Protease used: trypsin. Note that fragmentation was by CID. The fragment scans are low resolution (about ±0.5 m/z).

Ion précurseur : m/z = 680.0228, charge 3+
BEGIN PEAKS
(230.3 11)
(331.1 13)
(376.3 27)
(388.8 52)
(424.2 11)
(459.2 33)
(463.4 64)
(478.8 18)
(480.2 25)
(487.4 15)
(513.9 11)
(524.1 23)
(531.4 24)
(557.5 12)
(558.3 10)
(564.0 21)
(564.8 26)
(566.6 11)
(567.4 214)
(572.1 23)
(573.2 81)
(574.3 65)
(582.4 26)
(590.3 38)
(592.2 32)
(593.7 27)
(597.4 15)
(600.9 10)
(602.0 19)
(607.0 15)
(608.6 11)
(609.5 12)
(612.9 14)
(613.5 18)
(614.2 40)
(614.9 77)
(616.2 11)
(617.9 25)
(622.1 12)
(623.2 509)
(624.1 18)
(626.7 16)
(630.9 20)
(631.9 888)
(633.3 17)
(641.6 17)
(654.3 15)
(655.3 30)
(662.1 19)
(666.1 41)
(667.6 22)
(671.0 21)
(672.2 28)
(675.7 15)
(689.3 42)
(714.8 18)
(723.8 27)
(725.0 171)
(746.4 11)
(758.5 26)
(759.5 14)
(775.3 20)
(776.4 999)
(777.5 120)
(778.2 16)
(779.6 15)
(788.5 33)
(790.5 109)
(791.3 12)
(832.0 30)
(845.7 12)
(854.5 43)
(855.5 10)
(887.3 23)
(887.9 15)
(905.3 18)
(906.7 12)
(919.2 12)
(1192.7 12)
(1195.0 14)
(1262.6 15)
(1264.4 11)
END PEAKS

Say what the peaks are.
376.3 is y1 +K[TMT6plex]; 463.4 is y2 +S; 592.2 is y3 +E; 776.4 is y5 +PS; 567.4 is y6++ +K[TMT6plex]; 725.0 is y9++ +VSE; 790.5 is y10++ +M; 854.5 is y11++ +Q; 459.2 is b4; 590.3 is b5 +M; 689.3 is b6 +V; 723.8 is b11++; 788.5 is b12++ +E; 832.0 is b13++ +S; 758.5 is y5-H2O; 573.2 is b5-NH3; 672.2 is b6-NH3; 631.9 is b9++ or y7++; 759.5 is y5-H2O isotope; 777.5 is y5 isotope

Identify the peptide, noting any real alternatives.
{"SNEQMVSEK[TMT6plex]PSESK[TMT6plex]": "99%"}